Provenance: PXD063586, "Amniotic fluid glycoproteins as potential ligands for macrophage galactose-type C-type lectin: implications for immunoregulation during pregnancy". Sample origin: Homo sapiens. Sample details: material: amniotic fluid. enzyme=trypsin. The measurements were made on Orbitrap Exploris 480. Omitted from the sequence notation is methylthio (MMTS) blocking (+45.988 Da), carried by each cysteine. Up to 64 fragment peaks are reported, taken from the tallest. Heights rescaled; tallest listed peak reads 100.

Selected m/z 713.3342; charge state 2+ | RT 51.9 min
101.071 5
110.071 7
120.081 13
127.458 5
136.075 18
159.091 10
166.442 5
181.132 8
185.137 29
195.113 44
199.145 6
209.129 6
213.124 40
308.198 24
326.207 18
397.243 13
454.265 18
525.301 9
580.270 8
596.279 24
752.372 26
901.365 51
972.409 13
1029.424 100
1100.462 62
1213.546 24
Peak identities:
596.279	y_6
752.372	y_8
901.365	y_9
972.409	y_10
1029.424	y_11
1100.462	y_12
1213.546	y_13
213.124	b_2
326.207	b_3
397.243	b_4
454.265	b_5
525.301	b_6
195.113	b_2-H2O
308.198	b_3-H2O
136.075	Imm-Y
Potential peptides:
1) [+26.0157]-VSLAGACGVGGYGSR (prob. 90%)
Mods: an acetaldehyde adduct on the N-terminus | Intensity explained: 83% | Bond coverage: 7 of 14 | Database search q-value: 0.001 | From protein: Keratin, type II cytoskeletal 5 (KRT5, P13647) | Neutral mass: 1424.654 Da